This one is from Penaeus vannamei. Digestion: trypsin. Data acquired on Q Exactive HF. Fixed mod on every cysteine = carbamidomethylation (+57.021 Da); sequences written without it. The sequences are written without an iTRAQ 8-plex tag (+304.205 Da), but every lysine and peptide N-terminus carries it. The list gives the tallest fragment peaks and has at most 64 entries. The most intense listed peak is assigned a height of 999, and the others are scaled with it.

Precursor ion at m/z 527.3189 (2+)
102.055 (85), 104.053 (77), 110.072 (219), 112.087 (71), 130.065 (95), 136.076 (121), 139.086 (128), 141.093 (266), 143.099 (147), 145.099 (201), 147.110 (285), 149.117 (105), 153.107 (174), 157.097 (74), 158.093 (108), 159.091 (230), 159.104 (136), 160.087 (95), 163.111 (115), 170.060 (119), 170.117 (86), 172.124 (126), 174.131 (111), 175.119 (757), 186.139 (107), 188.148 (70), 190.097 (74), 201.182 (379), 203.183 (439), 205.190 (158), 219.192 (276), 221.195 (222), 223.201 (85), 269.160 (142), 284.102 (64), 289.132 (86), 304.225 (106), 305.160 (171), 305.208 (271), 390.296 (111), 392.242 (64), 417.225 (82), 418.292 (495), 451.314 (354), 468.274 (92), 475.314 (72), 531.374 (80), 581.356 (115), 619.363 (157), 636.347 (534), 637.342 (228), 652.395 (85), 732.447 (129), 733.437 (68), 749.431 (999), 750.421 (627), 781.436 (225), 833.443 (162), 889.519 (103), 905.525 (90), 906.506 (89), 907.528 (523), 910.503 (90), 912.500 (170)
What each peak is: 175.12 y(1) | 636.35 y(6) | 418.29 b(1) | 475.31 b(2) | 619.36 b(4) | 732.45 b(5) | 158.09 y(1)-NH3 | 305.16 y(2)-NH3 | 390.30 a(1) | 112.09 R-NH3 immonium | 305.21 intact tag
Best match: LGSGIFR (firm, 98%)
Modifications: only the fixed ones
Molecular formula: C41[13C]7H80N13[15N]O12
Intensity explained: 23%
Backbone bonds with an ion: 5 of 6
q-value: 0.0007
Precursor neutral mass: 1052.623 Da
Stretches of unproven order: S3-G4